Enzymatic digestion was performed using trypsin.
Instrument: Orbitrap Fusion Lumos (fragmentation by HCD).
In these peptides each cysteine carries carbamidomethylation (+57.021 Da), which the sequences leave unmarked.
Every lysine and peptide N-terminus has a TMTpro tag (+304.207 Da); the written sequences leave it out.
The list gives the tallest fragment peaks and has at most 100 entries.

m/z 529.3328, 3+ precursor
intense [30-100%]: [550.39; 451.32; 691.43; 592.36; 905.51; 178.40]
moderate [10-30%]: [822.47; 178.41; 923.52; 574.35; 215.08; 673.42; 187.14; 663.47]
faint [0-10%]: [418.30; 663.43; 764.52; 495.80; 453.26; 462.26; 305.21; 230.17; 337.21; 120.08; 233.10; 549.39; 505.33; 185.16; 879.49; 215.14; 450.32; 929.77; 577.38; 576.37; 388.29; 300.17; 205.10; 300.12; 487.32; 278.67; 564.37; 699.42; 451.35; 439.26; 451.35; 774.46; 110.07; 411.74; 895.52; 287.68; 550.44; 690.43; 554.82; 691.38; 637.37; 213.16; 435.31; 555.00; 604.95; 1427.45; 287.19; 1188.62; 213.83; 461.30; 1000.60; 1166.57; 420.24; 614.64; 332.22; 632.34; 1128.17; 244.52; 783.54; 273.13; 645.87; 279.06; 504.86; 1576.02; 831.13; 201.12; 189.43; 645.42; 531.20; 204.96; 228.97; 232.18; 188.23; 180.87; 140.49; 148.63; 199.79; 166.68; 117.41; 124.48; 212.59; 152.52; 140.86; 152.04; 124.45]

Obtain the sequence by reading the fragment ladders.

The precursor sits at m/z 529.3328 with charge 3+, so the neutral mass is 1584.977 Da.

With water plus a proton (19.018) as the starting point, the y ladder from the C-terminus reads:
y1 451.32: +432.30 = K(+304.21)
y2 550.39: +99.07 = V
y3 663.47: +113.08 = L/I
y4 764.52: +101.05 = T
Remaining mass between the last y ion and MH+: 821.46 = residues not identified by this step

b series read N-terminus first; origin at a proton (1.007):
b1 418.30: +417.29 = L/I with the terminal +304.21
b2 505.33: +87.03 = S
b3 592.36: +87.03 = S
b4 691.43: +99.07 = V
b5 822.47: +131.04 = M
b6 923.52: +101.05 = T
Interval from the last b ion to the full peptide (MH+ less H2O): 644.45 = residues not identified by this step

Calculated mass 1584.977 Da; matched peptide LSSVMTIVK. Telling L from I takes more than these masses.

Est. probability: 0.99
Peaks accounted for:
- 185.16: int(IV-CO)
- 187.14: int(TI-CO)
- 205.10: int(MT-CO)
- 213.16: int(IV)
- 215.08: int(MT-H2O)
- 215.14: int(TI)
- 233.10: int(MT)
- 305.21: intact tag
- 418.30: b1
- 451.32: y1
- 487.32: b2-H2O
- 505.33: b2
- 550.39: y2
- 564.37: a3
- 574.35: b3-H2O
- 592.36: b3
- 663.43: a4
- 663.47: y3
- 673.42: b4-H2O
- 691.43: b4
- 764.52: y4
- 822.47: b5
- 905.51: b6-H2O
- 923.52: b6